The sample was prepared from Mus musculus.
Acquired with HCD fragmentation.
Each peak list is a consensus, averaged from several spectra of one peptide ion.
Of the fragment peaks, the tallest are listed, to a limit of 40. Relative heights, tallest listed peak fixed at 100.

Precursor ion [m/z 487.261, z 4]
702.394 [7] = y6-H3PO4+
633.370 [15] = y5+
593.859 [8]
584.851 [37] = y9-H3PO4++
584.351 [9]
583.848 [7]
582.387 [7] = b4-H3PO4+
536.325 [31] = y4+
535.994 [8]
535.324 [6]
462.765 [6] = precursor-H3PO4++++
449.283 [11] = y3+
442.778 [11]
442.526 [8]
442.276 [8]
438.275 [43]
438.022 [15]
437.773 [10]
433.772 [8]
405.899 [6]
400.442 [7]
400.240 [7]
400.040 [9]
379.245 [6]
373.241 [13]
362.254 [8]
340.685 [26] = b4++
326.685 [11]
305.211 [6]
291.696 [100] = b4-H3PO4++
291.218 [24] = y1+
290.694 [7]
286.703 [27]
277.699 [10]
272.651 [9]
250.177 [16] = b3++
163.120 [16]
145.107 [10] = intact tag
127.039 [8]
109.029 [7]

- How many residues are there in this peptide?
  Number of residues: 13.

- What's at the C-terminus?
  It is lysine (K).

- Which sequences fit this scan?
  {"(+144.10)-VVRT(+79.97)PPK(+144.10)S(+79.97)PSASK(+144.10)": "98%"}

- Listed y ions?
  y1, y3, y4 and y5.

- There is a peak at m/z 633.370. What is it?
  Identity of m/z 633.370: y5+ - the last 5 residues (PSASK), charge 1+.

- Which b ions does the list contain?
  b3 and b4.

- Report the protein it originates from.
  Microtubule-associated protein tau (Mapt, P10637), residues 520 to 532.